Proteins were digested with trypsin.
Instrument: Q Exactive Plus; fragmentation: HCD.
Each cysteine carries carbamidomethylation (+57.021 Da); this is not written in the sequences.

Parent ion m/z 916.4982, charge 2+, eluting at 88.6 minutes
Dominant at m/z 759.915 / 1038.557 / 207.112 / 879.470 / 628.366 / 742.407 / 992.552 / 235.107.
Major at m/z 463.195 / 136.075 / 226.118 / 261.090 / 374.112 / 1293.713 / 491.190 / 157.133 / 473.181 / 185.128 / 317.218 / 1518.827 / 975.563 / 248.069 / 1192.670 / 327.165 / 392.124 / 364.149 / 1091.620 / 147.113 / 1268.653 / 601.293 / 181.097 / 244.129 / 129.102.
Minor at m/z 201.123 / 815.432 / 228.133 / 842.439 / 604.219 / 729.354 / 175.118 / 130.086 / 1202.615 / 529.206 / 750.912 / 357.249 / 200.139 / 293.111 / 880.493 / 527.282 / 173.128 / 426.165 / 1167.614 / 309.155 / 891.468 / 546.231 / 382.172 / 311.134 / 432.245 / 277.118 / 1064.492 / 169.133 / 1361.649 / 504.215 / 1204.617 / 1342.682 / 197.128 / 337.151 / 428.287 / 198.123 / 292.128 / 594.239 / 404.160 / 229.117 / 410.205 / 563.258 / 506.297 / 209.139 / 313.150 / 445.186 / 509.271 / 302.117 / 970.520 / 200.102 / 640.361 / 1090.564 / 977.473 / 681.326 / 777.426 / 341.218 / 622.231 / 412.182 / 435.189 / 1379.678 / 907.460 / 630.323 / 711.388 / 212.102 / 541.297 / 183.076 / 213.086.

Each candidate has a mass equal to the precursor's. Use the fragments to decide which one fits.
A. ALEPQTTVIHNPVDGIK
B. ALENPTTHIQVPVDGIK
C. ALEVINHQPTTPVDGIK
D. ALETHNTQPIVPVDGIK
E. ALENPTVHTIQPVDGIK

A, peptide ALEPQTTVIHNPVDGIK. A count of matched b and y ions gives 15 for A, 8 for B, 10 for C, 8 for D and 8 for E.

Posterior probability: 99%
Identified fragments: y(1) (147.11) | y(3) (317.22) | y(4) (432.25) | y(6) (628.37) | y(7) (742.41) | y(8) (879.47) | y(9) (992.55) | y(10) (1091.62) | y(11) (1192.67) | y(12) (1293.71) | y(13)^2 (711.39) | y(14) (1518.83) | y(14)^2 (759.92) | b(2) (185.13) | b(11) (1204.62) | y(1)-18 (129.10) | y(1)-17 (130.09) | y(14)-18^2 (750.91) | y(15)-18^2 (815.43) | a(2) (157.13) | internal PQT-18 (309.16) | internal PQT (327.17) | internal PQTTV (527.28)